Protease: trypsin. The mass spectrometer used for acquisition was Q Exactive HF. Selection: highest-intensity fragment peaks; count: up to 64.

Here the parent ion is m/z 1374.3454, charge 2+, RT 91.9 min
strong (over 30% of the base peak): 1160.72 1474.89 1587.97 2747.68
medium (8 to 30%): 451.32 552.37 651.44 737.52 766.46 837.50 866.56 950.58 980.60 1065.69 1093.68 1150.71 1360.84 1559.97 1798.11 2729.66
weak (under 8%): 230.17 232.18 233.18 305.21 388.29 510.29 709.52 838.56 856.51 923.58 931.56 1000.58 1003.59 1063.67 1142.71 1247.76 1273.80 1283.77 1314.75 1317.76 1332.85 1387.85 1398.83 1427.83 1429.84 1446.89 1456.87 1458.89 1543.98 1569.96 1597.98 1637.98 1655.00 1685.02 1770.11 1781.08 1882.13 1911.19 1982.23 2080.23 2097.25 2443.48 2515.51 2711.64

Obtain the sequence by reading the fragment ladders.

With a charge of 2+, the precursor at m/z 1374.3454 amounts to 2746.676 Da as a neutral molecule.

Take water plus a proton (19.018) as the start and read the y series from the C-terminus:
y1 451.32: +432.30 = K(+304.21)
y2 552.37: +101.05 = T
y3 651.44: +99.07 = V
y4 766.46: +115.02 = D
y5 837.50: +71.04 = A
y6 950.58: +113.08 = L/I
y7 1063.67: +113.09 = L/I
y8 1160.72: +97.05 = P
y9 1273.80: +113.08 = L/I
y10 1387.85: +114.05 = N
y12 1597.98: +210.13 = a gap consistent with L/I + P
y13 1655.00: +57.02 = G
y ion 1882.13: +227.13 = a gap consistent with A + R, or L/I + N, or Q + V
Delta (MH+ - last y): 865.55 = a gap consistent with E + K(+304.21), after taking off the terminal +304.21

b ladder from the N-terminus, baseline proton = 1.007:
b1 737.52: +736.51 = K(+304.21) with the terminal +304.21
b2 866.56: +129.04 = E
b3 923.58: +57.02 = G
b4 980.60: +57.02 = G
b5 1093.68: +113.08 = L/I
b6 1150.71: +57.03 = G
b7 1247.76: +97.05 = P
b8 1360.84: +113.08 = L/I
b9 1474.89: +114.05 = N
b10 1587.97: +113.08 = L/I
b11 1685.02: +97.05 = P
b12 1798.11: +113.09 = L/I
b13 1911.19: +113.08 = L/I
b14 1982.23: +71.04 = A
b15 2097.25: +115.02 = D
End of the b ladder to MH+ - H2O: 632.42 = residues not identified by this step

The peptide comes out as [TMTpro]-K[TMTpro]EGGLGPLNIPLLADVTK[TMTpro], calculated mass 2746.678 Da. The masses do not tell L from I, so that choice is not read from the ladders.

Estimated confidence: 99%
Annotated peaks:
- 305.21: intact tag
- 451.32: y_1
- 510.29: internal-PLLAD
- 552.37: y_2
- 651.44: y_3
- 709.52: a_1
- 737.52: b_1
- 766.46: y_4
- 837.50: y_5
- 838.56: a_2
- 866.56: b_2
- 923.58: b_3
- 950.58: y_6
- 980.60: b_4
- 1063.67: y_7
- 1065.69: a_5
- 1093.68: b_5
- 1142.71: y_8-H2O
- 1150.71: b_6
- 1160.72: y_8
- 1247.76: b_7
- 1273.80: y_9
- 1332.85: a_8
- 1360.84: b_8
- 1387.85: y_10
- 1446.89: a_9
- 1456.87: b_9-H2O
- 1474.89: b_9
- 1559.97: a_10
- 1569.96: b_10-H2O
- 1587.97: b_10
- 1597.98: y_12
- 1637.98: y_13-NH3
- 1655.00: y_13
- 1685.02: b_11
- 1770.11: a_12
- 1781.08: b_12-NH3
- 1798.11: b_12
- 1882.13: y_16
- 1911.19: b_13
- 1982.23: b_14
- 2080.23: b_15-NH3
- 2097.25: b_15
- 2747.68: precursor